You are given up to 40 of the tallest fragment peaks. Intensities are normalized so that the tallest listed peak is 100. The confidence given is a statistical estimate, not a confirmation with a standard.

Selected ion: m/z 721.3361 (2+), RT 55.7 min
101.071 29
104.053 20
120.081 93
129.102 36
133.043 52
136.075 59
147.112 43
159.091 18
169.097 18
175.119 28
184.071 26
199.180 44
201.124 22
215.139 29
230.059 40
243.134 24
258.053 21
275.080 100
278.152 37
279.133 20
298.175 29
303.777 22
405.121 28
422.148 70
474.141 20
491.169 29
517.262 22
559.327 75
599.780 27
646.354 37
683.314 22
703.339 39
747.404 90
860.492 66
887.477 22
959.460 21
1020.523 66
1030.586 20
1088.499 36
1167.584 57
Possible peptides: {"C[Carbamidomethyl]NFC[Carbamidomethyl]ITSPALMK": "99%"}
PTMs: carbamidomethylation on C1 and carbamidomethylation on C4 | Matched intensity: 60% | Bond coverage: 8 of 11 | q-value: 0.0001 | Source protein: Uncharacterized protein LOC116302132 (LOC116302132, A0A6P8IJX3) | Protein positions: 1952-1963 | Residues the ladder does not order: C1-N2, P8-L10
Annotated peaks:
- 275.080: b2
- 120.081: imm(F)
- 747.404: y7
- 559.327: y5
- 422.148: b3
- 860.492: y8
- 1020.523: y9
- 1167.584: y10
- 133.043: a1
- 147.112: y1
- 646.354: y6
- 278.152: y2
- 129.102: y1-H2O
- 215.139: int(IT)
- 405.121: b3-NH3
- 258.053: b2-NH3
- 104.053: imm(M)
- 169.097: int(PA)

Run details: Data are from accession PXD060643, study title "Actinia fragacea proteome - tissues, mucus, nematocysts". The sample comes from Actinia fragacea. Sample conditions: material: nematocysts; extract: SDT buffer protein extract, trypsin digest. Protein cleavage by trypsin. The peptides were measured on Q Exactive HF.